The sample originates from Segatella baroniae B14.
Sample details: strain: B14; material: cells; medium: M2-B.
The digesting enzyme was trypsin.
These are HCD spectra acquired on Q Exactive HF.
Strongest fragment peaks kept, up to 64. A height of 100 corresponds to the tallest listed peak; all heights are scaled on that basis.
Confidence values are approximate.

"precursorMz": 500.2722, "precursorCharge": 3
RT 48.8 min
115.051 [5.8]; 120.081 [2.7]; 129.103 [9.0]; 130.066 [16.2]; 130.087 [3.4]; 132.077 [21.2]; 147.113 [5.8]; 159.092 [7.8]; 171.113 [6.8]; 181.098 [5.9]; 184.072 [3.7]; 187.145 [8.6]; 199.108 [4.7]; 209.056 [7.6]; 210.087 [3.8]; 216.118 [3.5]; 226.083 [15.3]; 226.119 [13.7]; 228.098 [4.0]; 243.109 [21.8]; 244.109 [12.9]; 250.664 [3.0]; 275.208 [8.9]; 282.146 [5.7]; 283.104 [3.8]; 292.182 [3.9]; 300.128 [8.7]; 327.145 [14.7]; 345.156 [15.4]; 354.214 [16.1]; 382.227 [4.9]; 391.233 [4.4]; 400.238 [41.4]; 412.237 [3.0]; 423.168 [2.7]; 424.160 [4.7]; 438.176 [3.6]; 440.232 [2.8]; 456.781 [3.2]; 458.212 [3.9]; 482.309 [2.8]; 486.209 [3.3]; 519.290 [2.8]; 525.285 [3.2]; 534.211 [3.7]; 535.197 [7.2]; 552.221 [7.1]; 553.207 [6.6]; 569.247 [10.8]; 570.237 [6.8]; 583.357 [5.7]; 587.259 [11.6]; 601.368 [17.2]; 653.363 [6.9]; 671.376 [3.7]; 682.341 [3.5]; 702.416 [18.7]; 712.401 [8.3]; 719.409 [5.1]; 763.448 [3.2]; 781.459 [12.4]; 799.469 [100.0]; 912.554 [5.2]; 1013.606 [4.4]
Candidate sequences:
#1 NQGWTIPTTPQKK	almost certain, 99%
Monoisotopic mass: 1497.7940 Da | Mass error: +0.5 ppm | Matched intensity: 73% | Protein match: DUF4468 domain-containing protein (PBR_0165, D8DYB2) | Location: 53-65 | Taxon: Segatella baroniae | Order taken from the database: N1-Q2, P10-Q11
Matched peaks: 129.10 = y(1)-H2O+; 130.09 = y(1)-NH3+; 147.11 = y(1)+; 159.09 = Imm-W; 171.11 = internal-PT-CO; 181.10 = internal-PT-H2O; 199.11 = internal-PT; 226.08 = b(2)-NH3+; 226.12 = internal-PQ; 243.11 = b(2)+; 244.11 = internal-GW; 250.66 = y(4)++; 275.21 = y(2)+; 283.10 = b(3)-NH3+; 292.18 = y(5)-H2O++; 300.13 = b(3)+; 327.15 = internal-GWT-H2O; 345.16 = internal-GWT; 354.21 = internal-PQK; 391.23 = y(7)-H2O++; 400.24 = y(7)++; 456.78 = y(8)++; 482.31 = y(4)-H2O+; 486.21 = b(4)+; 569.25 = b(5)-H2O+; 570.24 = b(5)-NH3+; 583.36 = y(5)-H2O+; 587.26 = b(5)+; 601.37 = y(5)+; 653.36 = internal-PTTPQK; 702.42 = y(6)+; 781.46 = y(7)-H2O+; 799.47 = y(7)+; 912.55 = y(8)+; 1013.61 = y(9)+